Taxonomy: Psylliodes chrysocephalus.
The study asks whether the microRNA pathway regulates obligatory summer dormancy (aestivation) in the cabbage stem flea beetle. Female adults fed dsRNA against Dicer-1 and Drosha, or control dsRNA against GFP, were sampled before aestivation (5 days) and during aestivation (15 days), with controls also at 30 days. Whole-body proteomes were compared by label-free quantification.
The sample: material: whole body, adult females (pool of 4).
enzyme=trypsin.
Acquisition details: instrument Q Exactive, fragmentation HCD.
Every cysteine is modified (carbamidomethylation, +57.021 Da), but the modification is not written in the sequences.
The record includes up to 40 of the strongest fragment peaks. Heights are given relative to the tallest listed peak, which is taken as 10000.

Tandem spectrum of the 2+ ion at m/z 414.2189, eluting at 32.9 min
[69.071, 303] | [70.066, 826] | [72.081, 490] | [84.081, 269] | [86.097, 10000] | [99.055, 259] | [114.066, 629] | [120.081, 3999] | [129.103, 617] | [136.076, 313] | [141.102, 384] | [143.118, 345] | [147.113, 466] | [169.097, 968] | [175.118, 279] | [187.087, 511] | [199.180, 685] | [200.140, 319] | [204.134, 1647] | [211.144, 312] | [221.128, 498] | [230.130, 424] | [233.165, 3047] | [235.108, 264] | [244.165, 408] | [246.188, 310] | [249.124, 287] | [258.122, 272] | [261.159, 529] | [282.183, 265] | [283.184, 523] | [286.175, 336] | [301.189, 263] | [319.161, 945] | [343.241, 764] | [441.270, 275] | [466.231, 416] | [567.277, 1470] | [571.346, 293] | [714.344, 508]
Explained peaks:
y1 +K	147.113
y2 +G	204.134
y3 +D	319.161
y4 +F	466.231
y5 +T	567.277
y6 +F	714.344
b2 +IF	261.159
y1-H2O	129.103
a2	233.165
FT-CO internal	221.128
FT internal	249.124
Imm-K-NH3	84.081
Imm-L/I	86.097
Imm-F	120.081
Ranked matches: {"IFTFDGK": "99%"}
Modified residues: none
Intensity explained: 69%
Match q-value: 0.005
Source protein: Apolipophorin (PSYICH_LOCUS3168, A0A9P0CET2)
Position in protein: 2813-2819
Organism: Psylliodes chrysocephalus